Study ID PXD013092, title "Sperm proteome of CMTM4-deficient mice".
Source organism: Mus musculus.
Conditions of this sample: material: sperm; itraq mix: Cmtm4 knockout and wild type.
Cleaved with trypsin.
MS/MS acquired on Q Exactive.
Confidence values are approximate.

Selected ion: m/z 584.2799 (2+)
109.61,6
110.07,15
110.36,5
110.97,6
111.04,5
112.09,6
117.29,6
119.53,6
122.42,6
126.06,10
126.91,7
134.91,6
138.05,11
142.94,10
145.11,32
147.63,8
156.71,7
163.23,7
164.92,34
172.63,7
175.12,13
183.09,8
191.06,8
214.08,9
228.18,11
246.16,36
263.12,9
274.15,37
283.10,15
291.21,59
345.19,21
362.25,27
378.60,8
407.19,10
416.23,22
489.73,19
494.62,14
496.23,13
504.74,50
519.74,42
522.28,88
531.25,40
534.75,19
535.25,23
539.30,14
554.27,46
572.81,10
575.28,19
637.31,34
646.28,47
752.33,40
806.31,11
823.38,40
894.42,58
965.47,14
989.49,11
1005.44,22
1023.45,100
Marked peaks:
- y1, 291.21
- y2, 362.25
- y3, 522.28
- y4, 637.31
- y5, 752.33
- y6, 823.38
- y7, 894.42
- b1, 274.15
- b2, 345.19
- b3, 416.23
- b4, 531.25
- b5, 646.28
- b6, 806.31
- a1, 246.16
- prec-H2O++, 575.28
- whole tag, 145.11
Call: [+144.1021]-EAADDC[+57.0215]AK[+144.1021]
Estimated probability: 0.99
Other contenders: -
PTMs: an iTRAQ 4-plex tag on the N-terminus, carbamidomethylation on C6 and an iTRAQ 4-plex tag on K8
Monoisotopic mass: 1166.5481 Da
Precursor mass error: -2.5 ppm
Cleavages seen: 7 of 7
Protein match: Stalled ribosome sensor GCN1 (Gcn1, E9PVA8)
Protein positions: 1477-1484